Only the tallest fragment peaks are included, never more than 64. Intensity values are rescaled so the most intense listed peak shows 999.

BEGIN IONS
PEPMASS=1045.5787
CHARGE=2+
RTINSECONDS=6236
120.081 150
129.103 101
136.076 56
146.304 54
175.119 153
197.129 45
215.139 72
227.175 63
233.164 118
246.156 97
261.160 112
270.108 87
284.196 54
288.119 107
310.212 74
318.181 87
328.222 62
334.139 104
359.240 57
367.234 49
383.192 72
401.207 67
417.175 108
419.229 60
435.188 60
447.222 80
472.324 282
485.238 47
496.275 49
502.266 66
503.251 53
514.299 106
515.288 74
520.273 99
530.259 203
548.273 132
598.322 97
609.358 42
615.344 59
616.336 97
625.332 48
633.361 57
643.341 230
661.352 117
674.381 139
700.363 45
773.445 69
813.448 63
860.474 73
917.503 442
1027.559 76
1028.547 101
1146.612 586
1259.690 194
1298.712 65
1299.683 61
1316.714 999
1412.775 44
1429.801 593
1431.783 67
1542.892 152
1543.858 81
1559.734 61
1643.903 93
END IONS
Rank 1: LFGETILGLTQGSVSDLLAR, probability 99%
Chemical formula: C93H156N24O30
Theoretical neutral mass: 2089.1419 Da
Protein's organism: Homo sapiens
Residues whose order the peaks leave open: L1-F2, T10-Q11, S15-D16
Marked peaks: {"175.119": "y1", "246.156": "y2", "359.240": "y3", "472.324": "y4", "674.381": "y6", "773.445": "y7", "860.474": "y8", "917.503": "y9", "1146.612": "y11", "1259.690": "y12", "1316.714": "y13", "1429.801": "y14", "1542.892": "y15", "261.160": "b2", "318.181": "b3", "447.222": "b4", "548.273": "b5", "661.352": "b6", "1027.559": "y10-H2O", "1028.547": "y10-NH3", "1298.712": "y13-H2O", "1412.775": "y14-NH3", "530.259": "b5-H2O", "643.341": "b6-H2O", "813.448": "b8-H2O", "1299.683": "b13-H2O", "233.164": "a2", "419.229": "a4", "520.273": "a5", "633.361": "a6", "197.129": "int. TI-H2O", "215.139": "int. TI", "227.175": "int. IL", "270.108": "int. GET-H2O", "284.196": "int. ILG", "288.119": "int. GET", "310.212": "int. TIL-H2O", "328.222": "int. TIL", "334.139": "int. FGE", "435.188": "int. FGET", "120.081": "imm(F)"}

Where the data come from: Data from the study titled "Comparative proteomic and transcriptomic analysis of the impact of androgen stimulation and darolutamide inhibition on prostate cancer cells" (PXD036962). Origin (species): Homo sapiens. VCaP cells lysed in 5% SDS, trypsin digestion (S-trap), high-pH reverse phase fractionation into 6 fractions, 2 h nanoLC-MS/MS on Q Exactive Plus, label-free quantification with MaxQuant. Recorded for this sample: strain: VCaP; material: prostate cancer cell line. The protease here was trypsin. The mass spectrometer used was Q Exactive Plus, with HCD as the fragmentation method.